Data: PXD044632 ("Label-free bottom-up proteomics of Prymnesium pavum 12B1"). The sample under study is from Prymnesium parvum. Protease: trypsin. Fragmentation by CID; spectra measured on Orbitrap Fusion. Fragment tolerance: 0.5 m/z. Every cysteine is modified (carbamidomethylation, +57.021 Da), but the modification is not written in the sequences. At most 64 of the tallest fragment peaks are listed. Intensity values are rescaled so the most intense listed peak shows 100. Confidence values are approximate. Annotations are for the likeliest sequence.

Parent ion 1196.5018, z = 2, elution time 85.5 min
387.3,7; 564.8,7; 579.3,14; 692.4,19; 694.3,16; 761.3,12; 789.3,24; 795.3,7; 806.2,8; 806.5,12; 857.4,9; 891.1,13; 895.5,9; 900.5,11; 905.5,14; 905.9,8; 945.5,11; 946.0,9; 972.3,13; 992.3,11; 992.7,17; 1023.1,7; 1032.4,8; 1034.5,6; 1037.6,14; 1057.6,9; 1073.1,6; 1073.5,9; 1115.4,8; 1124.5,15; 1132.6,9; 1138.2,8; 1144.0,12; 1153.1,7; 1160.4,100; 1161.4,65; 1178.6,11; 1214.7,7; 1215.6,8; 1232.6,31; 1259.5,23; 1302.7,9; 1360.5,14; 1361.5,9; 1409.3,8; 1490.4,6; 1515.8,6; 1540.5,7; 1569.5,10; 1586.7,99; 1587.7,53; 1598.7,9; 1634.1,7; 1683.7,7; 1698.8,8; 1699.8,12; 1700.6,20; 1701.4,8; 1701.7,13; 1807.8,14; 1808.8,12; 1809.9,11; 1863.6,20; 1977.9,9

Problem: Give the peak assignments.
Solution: y4 = 579.3, y5 = 694.3, y6 = 857.4, y7 = 972.3, y8 = 1073.5, y9 = 1160.4, y10 = 1259.5, y11 = 1360.5, y13 = 1586.7, y14 = 1700.6, y15 = 1863.6, y16 = 1977.9, b6 = 692.4, b7 = 806.5, b9 = 1032.4, b11 = 1232.6, b15 = 1698.8, y14-NH3 = 1683.7, b7-NH3 = 789.3, b11-H2O = 1214.7, b11-NH3 = 1215.6, b12-NH3 = 1302.7, a4 = 387.3, y9 M+1 = 1161.4, y11 M+1 = 1361.5, y13 M+1 = 1587.7

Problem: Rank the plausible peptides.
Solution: AVMINYNPETVSTDYDECDR
Confidence in the match: 99%

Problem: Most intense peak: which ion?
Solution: m/z 1160.4 is identified as y9, representing the last 9 residues (STDYDECDR), charge 1+.